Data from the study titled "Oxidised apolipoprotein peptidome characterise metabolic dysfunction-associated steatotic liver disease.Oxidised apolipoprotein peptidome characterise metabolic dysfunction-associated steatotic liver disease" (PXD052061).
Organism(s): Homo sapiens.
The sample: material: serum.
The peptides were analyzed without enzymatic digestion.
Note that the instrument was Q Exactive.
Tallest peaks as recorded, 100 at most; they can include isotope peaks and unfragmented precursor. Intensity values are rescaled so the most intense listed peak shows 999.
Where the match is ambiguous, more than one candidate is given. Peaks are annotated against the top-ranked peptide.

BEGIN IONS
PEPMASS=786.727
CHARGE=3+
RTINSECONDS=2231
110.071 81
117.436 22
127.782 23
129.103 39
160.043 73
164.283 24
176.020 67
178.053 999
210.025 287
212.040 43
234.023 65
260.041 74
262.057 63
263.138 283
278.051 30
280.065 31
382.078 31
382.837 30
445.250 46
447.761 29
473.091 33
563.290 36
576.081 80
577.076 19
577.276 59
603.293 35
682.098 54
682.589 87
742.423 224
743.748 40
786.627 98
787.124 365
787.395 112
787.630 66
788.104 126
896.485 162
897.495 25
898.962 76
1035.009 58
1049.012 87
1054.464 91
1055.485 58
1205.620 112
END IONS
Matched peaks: y(2) at 263.138, y(9) at 1054.464, y(10)(2+) at 577.276, b(7) at 742.423, b(9) at 896.485, b(12) at 1205.620, imm(H) at 110.071, b(9) isotope at 897.495
Rank 1: SSRQLGLPGPPDVPDHAAYHPF [possible, 60%]
Measured neutral mass: 2357.159 Da